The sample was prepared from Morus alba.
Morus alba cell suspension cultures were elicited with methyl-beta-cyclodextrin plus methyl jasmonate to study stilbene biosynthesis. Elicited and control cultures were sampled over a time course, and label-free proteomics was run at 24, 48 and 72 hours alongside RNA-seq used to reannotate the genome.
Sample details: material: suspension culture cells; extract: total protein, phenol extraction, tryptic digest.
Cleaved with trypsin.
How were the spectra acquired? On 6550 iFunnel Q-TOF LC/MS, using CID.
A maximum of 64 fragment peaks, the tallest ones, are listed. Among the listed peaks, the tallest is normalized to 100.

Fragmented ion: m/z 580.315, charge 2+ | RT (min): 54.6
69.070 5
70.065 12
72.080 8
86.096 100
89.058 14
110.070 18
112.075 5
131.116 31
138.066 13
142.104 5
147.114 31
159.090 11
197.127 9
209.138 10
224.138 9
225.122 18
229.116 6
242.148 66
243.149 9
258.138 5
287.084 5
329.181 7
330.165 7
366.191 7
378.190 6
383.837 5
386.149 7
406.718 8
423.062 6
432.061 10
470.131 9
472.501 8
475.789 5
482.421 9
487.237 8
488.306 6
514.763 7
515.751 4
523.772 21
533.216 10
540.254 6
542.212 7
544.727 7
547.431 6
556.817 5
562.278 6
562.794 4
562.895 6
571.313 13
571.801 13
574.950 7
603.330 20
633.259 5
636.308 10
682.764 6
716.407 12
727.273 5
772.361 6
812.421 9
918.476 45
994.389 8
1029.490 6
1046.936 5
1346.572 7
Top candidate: IQSDLDELVK (99%)
PTMs: none
Elemental formula: C50H86N12O19
Share of listed intensity explained: 51%
Backbone bonds with an ion: 7 of 9
Precursor neutral mass: 1158.615 Da
Residues whose order the peaks leave open: E7-V9
Annotation: {"72.080": "V immonium", "86.096": "L/I immonium", "147.114": "y1", "224.138": "b2-18", "225.122": "b2-17", "229.116": "internal-DL", "242.148": "b2", "329.181": "b3", "488.306": "y4", "514.763": "y9-18(2+)", "523.772": "y9(2+)", "571.313": "precursor-18(2+)", "571.801": "precursor-17(2+)", "603.330": "y5", "716.407": "y6", "918.476": "y8", "1029.490": "y9-17"}